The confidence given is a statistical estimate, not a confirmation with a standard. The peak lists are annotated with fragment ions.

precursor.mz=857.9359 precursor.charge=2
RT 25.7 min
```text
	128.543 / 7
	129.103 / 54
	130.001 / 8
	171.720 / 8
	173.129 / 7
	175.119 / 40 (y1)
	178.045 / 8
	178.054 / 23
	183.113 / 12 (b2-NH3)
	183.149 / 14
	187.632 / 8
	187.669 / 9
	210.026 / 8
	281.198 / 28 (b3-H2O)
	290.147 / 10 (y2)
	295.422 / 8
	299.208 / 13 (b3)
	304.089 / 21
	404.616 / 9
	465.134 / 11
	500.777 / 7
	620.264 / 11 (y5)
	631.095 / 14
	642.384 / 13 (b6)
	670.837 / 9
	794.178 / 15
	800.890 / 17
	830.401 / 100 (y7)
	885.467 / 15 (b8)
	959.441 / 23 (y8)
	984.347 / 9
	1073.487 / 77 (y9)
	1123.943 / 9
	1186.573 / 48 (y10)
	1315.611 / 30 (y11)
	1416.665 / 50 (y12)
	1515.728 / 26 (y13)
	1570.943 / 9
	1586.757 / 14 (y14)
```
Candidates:
1) KAVTELNEPLSNEDR (0.99)
Mods: none
Explained intensity: 64%
Bonds covered: 11 of 14
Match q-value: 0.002
Protein match: 14-3-3 protein eta (YWHAH, Q04917)
Position in protein: 28-42
Species: Homo sapiens
Observed mass: 1713.857 Da
Stretches of unproven order: P9-L10, S11-E13

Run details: Taxonomy: Homo sapiens. Sample conditions: strain: SK-LMS-1; material: cell lysate; genotype: HDAC4-GFP expression; treatment: HDAC4-GFP pull-down (GFP-Trap beads); extract: immunoprecipitate, in-gel trypsin digest; method: nano LC-MS/MS, Top20 data-dependent acquisition. Digestion: trypsin. Ion dissociation was performed by HCD.